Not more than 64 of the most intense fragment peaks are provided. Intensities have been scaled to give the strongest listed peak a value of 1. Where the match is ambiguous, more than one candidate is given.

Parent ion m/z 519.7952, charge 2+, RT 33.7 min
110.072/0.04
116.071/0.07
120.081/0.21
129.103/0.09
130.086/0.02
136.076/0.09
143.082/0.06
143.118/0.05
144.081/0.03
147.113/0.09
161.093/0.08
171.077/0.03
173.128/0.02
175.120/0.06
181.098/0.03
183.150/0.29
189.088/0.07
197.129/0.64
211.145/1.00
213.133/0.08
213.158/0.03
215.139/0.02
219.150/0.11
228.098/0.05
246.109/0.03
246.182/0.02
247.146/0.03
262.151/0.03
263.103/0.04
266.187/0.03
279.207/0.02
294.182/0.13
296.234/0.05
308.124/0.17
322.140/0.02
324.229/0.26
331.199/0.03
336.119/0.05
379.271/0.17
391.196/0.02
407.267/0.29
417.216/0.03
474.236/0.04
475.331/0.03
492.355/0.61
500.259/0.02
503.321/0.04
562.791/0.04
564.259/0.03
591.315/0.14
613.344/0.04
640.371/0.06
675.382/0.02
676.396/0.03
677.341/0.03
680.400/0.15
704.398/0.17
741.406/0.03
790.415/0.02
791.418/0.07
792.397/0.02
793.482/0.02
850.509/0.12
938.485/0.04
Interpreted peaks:
147.113	y1 +K
246.182	y2 +V
680.400	y6
793.482	y7 +I
850.509	y8 +G
189.088	b2 +ST
246.109	b3 +G
129.103	y1-H2O
130.086	y1-NH3
171.077	b2-H2O
228.098	b3-H2O
161.093	a2
136.076	Imm-Y
Proposed sequence: STGIGYTLVK, 0.90
Chemical formula: C47H79N11O15
Bonds covered: 5 of 9
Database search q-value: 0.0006
Taxon: Danio rerio
Precursor neutral mass: 1037.576 Da
Residues the ladder does not order: S1-T2, G5-L8

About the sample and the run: The sample derives from Danio rerio. The sample: material: gastrointestinal tract. The digesting enzyme was trypsin. Instrument used: Q Exactive HF. Fragmentation used: HCD.